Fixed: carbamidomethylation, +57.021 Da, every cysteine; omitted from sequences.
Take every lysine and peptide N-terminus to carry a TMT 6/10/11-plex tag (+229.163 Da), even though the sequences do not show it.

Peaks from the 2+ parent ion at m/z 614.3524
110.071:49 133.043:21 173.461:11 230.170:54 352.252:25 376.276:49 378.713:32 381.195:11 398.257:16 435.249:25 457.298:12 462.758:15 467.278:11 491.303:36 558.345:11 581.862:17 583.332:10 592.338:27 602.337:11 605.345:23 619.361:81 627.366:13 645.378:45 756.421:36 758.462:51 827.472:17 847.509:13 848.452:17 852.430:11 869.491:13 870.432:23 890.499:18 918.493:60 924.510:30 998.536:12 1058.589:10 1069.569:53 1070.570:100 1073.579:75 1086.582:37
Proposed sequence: no reliable match
Neutral mass: 1226.690 Da

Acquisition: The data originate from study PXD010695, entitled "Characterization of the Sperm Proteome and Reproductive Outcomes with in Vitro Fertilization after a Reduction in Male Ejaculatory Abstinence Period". Taxonomy: Homo sapiens. Recorded for this sample: material: sperm from semen; clinical group: normal. Protein digestion was performed with trypsin. Measured on Orbitrap Fusion (HCD).